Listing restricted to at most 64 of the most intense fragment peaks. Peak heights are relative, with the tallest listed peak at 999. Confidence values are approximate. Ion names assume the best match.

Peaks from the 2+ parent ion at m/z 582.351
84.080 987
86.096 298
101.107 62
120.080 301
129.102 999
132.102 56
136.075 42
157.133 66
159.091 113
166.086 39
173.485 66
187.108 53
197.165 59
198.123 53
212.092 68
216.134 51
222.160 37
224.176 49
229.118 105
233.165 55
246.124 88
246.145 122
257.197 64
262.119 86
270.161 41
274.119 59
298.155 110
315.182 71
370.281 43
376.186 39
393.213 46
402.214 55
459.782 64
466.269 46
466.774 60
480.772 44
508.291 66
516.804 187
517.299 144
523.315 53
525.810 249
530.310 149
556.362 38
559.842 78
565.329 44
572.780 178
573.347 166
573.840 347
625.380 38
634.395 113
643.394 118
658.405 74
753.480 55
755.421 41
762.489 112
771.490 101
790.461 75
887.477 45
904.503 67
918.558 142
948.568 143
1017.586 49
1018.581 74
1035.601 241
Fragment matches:
* 84.080 = immonium K-NH3
* 573.840 = prec-NH3^2
* 120.080 = immonium F
* 86.096 = immonium L/I
* 1035.601 = y8
* 516.804 = b8^2
* 573.347 = prec-H2O^2
* 530.310 = b4
* 948.568 = y7
* 918.558 = b7
* 246.145 = y2
* 159.091 = immonium W
* 634.395 = y5
* 762.489 = y6
* 229.118 = y2-NH3
* 771.490 = b6
* 246.124 = SW-CO internal
* 262.119 = FN internal
* 658.405 = b5
* 1018.581 = y8-NH3
* 315.182 = WK internal
* 508.291 = b8-NH3^2
* 257.197 = KK internal
* 459.782 = b7^2
* 101.107 = a1
* 274.119 = SW internal
* 132.102 = y1
* 753.480 = b6-H2O
* 402.214 = b3
* 198.123 = b2-H2O
* 216.134 = b2
* 1017.586 = y8-H2O
* 466.269 = y7-NH3^2
* 393.213 = y3
* 370.281 = KKI internal
* 376.186 = y3-NH3
* 556.362 = WKKI internal
First choice: KSWKKIFNL (high)
Chemical formula: C57H90N14O12 | Monoisotopic mass: 1162.6863 Da | Matched intensity: 63% | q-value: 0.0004 | Species: Homo sapiens | Stretches of unproven order: none

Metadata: Biological source: Homo sapiens. Recorded for this sample: run type: fraction series; strain: SK-N-MC expressing HLA-A*02:01; material: cells; health: Ewing sarcoma; treatment: interferon gamma; dose: 100 IU/mL; time: 24 h; extract: HLA class I peptides (bb7.2 immunoprecipitation); fraction: 6. The workflow contained no protease digestion step. The instrument in this experiment was Orbitrap Fusion; ions were fragmented by HCD.